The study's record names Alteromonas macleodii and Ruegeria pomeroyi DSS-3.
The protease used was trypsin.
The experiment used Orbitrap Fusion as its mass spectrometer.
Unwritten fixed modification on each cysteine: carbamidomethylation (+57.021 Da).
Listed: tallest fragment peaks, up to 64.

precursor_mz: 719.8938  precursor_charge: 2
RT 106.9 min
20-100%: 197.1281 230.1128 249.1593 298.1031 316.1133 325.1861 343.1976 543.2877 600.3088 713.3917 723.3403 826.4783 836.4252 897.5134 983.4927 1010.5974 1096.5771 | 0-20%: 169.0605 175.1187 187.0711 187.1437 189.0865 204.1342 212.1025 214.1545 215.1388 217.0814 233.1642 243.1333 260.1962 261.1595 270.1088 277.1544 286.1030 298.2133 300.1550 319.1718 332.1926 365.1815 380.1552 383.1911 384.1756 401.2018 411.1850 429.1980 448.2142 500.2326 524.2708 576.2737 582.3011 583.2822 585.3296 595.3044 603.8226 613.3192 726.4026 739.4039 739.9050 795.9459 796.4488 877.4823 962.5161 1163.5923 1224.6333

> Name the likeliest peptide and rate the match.
1. EGEILALLGPNGAGK	good

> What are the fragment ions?
600.3088 (y7); 713.3917 (y8); 897.5134 (y10); 316.1133 (b3); 826.4783 (y9); 543.2877 (y6); 1010.5974 (y11); 298.1031 (b3-H2O); 429.1980 (b4); 411.1850 (b4-H2O); 332.1926 (y4); 524.2708 (b5-H2O); 300.1550 (internal GEI); 187.0711 (b2); 613.3192 (b6); 169.0605 (b2-H2O); 595.3044 (b6-H2O); 401.2018 (a4); 204.1342 (y2); 298.2133 (internal ILA); 583.2822 (y7-NH3); 726.4026 (b7)
Another precursor seems to contribute: ITQIFLFQEGSR [z=2] - 175.1187 (y1); 215.1388 (b2); 319.1718 (y3); 343.1976 (b3); 448.2142 (y4); 576.2737 (y5); 723.3403 (y6); 836.4252 (y7); 983.4927 (y8); 1096.5771 (y9); 1224.6333 (y10)